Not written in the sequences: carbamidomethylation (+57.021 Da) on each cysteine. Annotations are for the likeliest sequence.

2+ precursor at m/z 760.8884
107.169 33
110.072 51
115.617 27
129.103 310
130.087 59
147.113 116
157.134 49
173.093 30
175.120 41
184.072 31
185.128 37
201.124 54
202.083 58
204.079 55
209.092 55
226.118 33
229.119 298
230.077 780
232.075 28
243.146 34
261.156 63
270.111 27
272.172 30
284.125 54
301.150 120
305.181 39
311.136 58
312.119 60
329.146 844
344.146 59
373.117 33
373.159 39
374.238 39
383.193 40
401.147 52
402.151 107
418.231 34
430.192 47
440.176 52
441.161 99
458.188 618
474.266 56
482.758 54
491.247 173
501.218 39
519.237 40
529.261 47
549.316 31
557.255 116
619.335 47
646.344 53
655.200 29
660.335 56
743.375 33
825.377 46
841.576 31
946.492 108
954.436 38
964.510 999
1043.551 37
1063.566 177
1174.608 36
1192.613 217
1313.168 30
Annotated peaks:
129.103: y1-H2O
130.087: y1-NH3
147.113: y1
201.124: internal VE-CO
202.083: a2
229.119: internal VE
230.077: b2
301.150: a3
305.181: y3
311.136: b3-H2O
312.119: b3-NH3
329.146: b3
344.146: internal DVE
430.192: a4
440.176: b4-H2O
441.161: b4-NH3
458.188: b4
474.266: internal PTFK
482.758: y9++
491.247: y5
529.261: a5
557.255: b5
619.335: y6
646.344: y12++
660.335: internal PTFKGE
946.492: y9-H2O
964.510: y9
1063.566: y10
1174.608: y11-H2O
1192.613: y11
Assignment: NDVEVPTFKGEGTK
Probability: 0.90
Modifications: none; Molecular formula: C66H105N17O24; Monoisotopic mass: 1519.7518 Da; Precursor mass error: +6.8 ppm; Share of listed intensity explained: 81%; From protein: SCP2 domain-containing protein (TRIADDRAFT_59382, B3S4X5); Precursor neutral mass: 1519.762 Da; Order taken from the database: N1-D2, P6-F8, G10-E11, G12-T13

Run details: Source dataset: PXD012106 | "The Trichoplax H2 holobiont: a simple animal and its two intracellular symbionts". Sample species: Trichoplax sp. H2. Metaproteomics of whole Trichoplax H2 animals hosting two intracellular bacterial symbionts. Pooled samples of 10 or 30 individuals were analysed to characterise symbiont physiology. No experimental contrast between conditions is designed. Sample details: material: whole animals. Digestion protease: trypsin. Acquisition details: instrument Q Exactive, fragmentation HCD.